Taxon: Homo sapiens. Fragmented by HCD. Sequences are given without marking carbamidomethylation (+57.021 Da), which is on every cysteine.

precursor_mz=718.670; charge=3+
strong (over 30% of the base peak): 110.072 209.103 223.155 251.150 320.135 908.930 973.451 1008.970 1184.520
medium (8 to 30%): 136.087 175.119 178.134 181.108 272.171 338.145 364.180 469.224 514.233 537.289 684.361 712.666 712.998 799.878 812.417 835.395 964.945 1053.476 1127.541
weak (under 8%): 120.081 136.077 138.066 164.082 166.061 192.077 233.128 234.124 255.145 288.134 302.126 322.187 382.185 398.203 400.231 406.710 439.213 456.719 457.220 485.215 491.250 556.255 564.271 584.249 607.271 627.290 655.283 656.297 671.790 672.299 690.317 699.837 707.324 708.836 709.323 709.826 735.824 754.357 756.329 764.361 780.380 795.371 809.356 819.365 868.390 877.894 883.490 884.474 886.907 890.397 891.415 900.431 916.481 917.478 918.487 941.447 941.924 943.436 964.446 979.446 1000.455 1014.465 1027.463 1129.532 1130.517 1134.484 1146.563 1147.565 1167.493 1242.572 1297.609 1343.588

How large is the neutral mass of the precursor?
Mass (neutral) 2152.988 Da, computed as (m/z − 1.00728) × 3.

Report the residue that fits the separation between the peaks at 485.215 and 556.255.
The two peaks differ by 71.040; this matches alanine (A), residue mass 71.037.

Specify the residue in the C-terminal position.
Arginine [R].

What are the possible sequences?
1. HAEFAAERDWEQFHQPR, probability 99%

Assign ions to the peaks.
175.119 -> y(1), 272.171 -> y(2), 400.231 -> y(3), 537.289 -> y(4), 684.361 -> y(5), 812.417 -> y(6), 406.710 -> y(6)^2, 941.447 -> y(7), 1127.541 -> y(8), 564.271 -> y(8)^2, 1242.572 -> y(9), 699.837 -> y(10)^2, 764.361 -> y(11)^2, 799.878 -> y(12)^2, 835.395 -> y(13)^2, 908.930 -> y(14)^2, 973.451 -> y(15)^2, 1008.970 -> y(16)^2, 209.103 -> b(2), 338.145 -> b(3), 485.215 -> b(4), 556.255 -> b(5), 627.290 -> b(6), 756.329 -> b(7), 456.719 -> b(8)^2, 1027.463 -> b(9), 514.233 -> b(9)^2, 607.271 -> b(10)^2, 671.790 -> b(11)^2, 735.824 -> b(12)^2, 809.356 -> b(13)^2, 877.894 -> b(14)^2, 941.924 -> b(15)^2, 255.145 -> y(2)-NH3, 398.203 -> y(6)-NH3^2, 964.446 -> y(15)-H2O^2, 964.945 -> y(15)-NH3^2, 1000.455 -> y(16)-NH3^2, 320.135 -> b(3)-H2O, 181.108 -> a(2), 457.220 -> a(4), 712.666 -> parent-H2O^3, 712.998 -> parent-NH3^3, 110.072 -> Imm-H, 120.081 -> Imm-F

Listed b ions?
b2, b3, b4, b5, b6, b7, b8, b9, b10, b11, b12, b13, b14 and b15.

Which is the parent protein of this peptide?
dCTP pyrophosphatase 1 (DCTPP1, Q9H773), residues 38 to 54.

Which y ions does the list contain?
y1, y2, y3, y4, y5, y6, y7, y8, y9, y10, y11, y12, y13, y14, y15 and y16.